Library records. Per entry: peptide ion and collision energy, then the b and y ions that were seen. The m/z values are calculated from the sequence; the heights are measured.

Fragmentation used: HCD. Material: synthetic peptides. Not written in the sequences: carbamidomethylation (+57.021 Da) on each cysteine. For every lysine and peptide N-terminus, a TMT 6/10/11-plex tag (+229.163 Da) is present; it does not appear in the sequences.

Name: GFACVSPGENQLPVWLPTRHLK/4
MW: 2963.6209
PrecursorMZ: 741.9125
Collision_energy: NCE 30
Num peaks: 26
376.276 83 y1+
489.360 24 y2+
490.814 59 y6++
492.640 48 y10+++
505.297 48 b3+
530.334 12 y11+++
547.356 24 y7++
640.395 83 y8++
665.328 131 b4+
689.930 24 y9++
705.407 262 y16+++
734.418 36 y17+++
738.456 999 y10++
764.396 166 b5+
794.998 166 y11++
851.428 428 b6+
859.027 59 y12++
916.049 95 y13++
1005.503 12 b8+
1009.081 59 y15++
1057.607 166 y16++
1101.123 24 y17++
1134.545 48 b9+
1248.588 24 b10+
1376.647 12 b11+
1489.731 12 b12+

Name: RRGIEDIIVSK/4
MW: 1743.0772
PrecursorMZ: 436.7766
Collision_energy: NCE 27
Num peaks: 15
232.158 60 y2++
281.692 50 y3++
319.521 440 b6+++
357.215 170 b7+++
376.276 200 y1+
394.910 80 b8+++
421.264 20 b5++
427.933 20 b9+++
456.944 20 b10+++
463.308 969 y2+
478.777 779 b6++
535.319 999 b7++
562.376 430 y3+
591.861 879 b8++
641.396 70 b9++

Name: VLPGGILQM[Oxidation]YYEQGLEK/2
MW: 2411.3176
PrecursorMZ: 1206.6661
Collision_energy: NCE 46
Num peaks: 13
329.239 999 b1+
376.276 230 y1+
442.323 400 b2+
505.318 100 y2+
596.397 40 b4+
618.402 40 y3+
653.418 130 b5+
675.424 80 y4+
766.502 80 b6+
803.482 20 y5+
879.586 30 b7+
932.525 20 y6+
1007.645 20 b8+

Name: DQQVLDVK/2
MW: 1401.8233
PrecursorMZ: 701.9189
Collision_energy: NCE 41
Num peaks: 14
345.197 639 b1+
376.276 500 y1+
473.256 390 b2+
475.344 999 y2+
590.371 270 y3+
601.314 749 b3+
700.383 450 b4+
703.455 300 y4+
802.524 130 y5+
813.467 180 b5+
928.494 689 b6+
930.582 50 y6+
1027.562 90 b7+
1058.641 60 y7+

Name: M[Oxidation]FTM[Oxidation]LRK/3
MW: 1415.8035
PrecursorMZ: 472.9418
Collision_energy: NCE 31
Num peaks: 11
266.692 57 y2++
323.234 314 y3++
376.276 999 y1+
377.206 143 b1+
396.752 799 y4++
447.276 514 y5++
520.810 428 y6++
524.274 114 b2+
625.322 200 b3+
772.357 143 b4+
1041.542 29 b6+

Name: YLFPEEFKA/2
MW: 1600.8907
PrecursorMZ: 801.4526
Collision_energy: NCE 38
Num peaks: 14
393.234 909 b1+
447.313 180 y2+
506.318 999 b2+
594.381 260 y3+
653.386 659 b3+
723.424 280 y4+
756.929 90 b8++
852.466 80 y5+
879.481 100 b5+
949.519 909 y6+
1008.524 130 b6+
1096.588 280 y7+
1155.592 50 b7+
1209.672 120 y8+

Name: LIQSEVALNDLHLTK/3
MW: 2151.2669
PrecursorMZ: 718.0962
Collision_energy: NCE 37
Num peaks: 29
343.254 450 b1+
364.237 430 y4++
376.276 749 y1+
420.779 90 y5++
456.338 220 b2+
477.323 999 y2+
584.397 180 b3+
590.407 999 y3+
591.856 100 y8++
627.374 60 y9++
671.429 120 b4+
676.909 30 y10++
727.466 450 y4+
781.941 120 b12++
800.472 559 b5+
838.483 60 b13++
840.550 70 y5+
889.006 40 b14++
899.540 440 b6+
905.517 50 y14++
955.577 100 y6+
970.577 490 b7+
1069.620 100 y7+
1083.661 140 b8+
1182.704 50 y8+
1197.704 90 b9+
1253.741 40 y9+
1312.731 400 b10+
1425.815 170 b11+

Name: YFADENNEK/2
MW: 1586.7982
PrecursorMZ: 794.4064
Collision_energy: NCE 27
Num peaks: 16
376.276 579 y1+
393.234 709 b1+
505.318 120 y2+
540.302 320 b2+
611.339 240 b3+
619.361 120 y3+
726.366 999 b4+
733.404 280 y4+
855.409 230 b5+
862.447 899 y5+
969.452 80 b6+
977.474 260 y6+
1048.511 240 y7+
1083.495 40 b7+
1195.579 360 y8+
1212.537 180 b8+

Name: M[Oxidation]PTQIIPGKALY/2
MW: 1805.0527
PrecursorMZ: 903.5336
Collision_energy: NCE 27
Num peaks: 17
377.206 430 b1+
575.306 20 b3+
703.365 60 b4+
715.434 70 y11++
720.936 130 b9++
723.460 20 y4+
756.455 190 b10++
780.482 40 y5+
812.997 400 b11++
816.449 120 b5+
877.534 999 y6+
929.533 330 b6+
990.619 200 y7+
1103.703 80 y8+
1231.761 60 y9+
1332.809 10 y10+
1429.862 470 y11+

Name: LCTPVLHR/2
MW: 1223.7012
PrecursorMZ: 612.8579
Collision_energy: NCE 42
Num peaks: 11
175.119 999 y1+
312.178 100 y2+
343.254 230 b1+
425.262 70 y3+
503.285 260 b2+
604.333 490 b3+
621.383 150 y5+
722.431 50 y6+
800.454 360 b5+
882.461 130 y7+
913.538 140 b6+

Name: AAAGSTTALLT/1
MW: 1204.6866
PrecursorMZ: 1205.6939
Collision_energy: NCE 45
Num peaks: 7
301.207 999 b1+
372.244 829 b2+
443.282 440 b3+
500.303 370 b4+
587.335 300 b5+
688.383 160 b6+
789.430 70 b7+